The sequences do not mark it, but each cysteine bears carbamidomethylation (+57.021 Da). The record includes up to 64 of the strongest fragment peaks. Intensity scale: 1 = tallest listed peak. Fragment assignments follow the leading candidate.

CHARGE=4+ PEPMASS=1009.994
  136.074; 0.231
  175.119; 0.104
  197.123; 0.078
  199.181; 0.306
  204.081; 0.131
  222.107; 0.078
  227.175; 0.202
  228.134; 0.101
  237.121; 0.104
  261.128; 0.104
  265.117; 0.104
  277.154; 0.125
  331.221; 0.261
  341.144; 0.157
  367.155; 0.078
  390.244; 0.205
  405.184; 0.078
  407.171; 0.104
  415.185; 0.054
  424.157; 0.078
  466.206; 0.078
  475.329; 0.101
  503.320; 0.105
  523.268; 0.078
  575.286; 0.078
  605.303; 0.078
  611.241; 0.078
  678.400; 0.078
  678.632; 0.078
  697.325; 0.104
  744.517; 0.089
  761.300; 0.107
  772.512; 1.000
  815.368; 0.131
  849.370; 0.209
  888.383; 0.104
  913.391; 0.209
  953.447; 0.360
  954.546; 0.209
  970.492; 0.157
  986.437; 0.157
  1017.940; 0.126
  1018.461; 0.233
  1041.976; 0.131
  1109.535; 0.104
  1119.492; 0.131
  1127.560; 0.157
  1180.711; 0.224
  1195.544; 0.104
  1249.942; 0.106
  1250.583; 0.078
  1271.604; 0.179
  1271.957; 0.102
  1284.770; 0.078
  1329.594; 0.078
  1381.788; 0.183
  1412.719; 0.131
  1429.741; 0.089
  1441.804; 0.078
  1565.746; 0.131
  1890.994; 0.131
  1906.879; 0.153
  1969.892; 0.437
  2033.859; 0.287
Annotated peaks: 175.119 = y1, 331.221 = y2, 575.286 = y4, 2033.859 = y17, 678.632 = y17^3+, 953.447 = y33^4+, 227.175 = b2, 390.244 = b3, 503.320 = b4, 772.512 = b6, 1180.711 = b10, 1381.788 = b12, 1890.994 = b17, 815.368 = y6-H2O, 913.391 = y7-NH3, 1109.535 = y9-NH3, 199.181 = a2, 475.329 = a4, 744.517 = a6, 341.144 = internal-PAGD, 136.074 = Y immonium
Interpretation: LIYLLRPPVDSNSSTYAIPAGDM[Oxidation]ICM[Oxidation]PVPEEEDRR
Confidence in the match: probable, 90%
Elemental formula: C174H278N46O58S3; Monoisotopic mass: 4035.9380 Da; Backbone bonds with an ion: 11 of 34; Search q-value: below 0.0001; Observed mass: 4035.947 Da

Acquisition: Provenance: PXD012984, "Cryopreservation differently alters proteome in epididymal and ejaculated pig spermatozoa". Sample from Sus scrofa domesticus. Sample details: material: spermatozoa. Proteolysis: trypsin. MS used: TripleTOF 5600.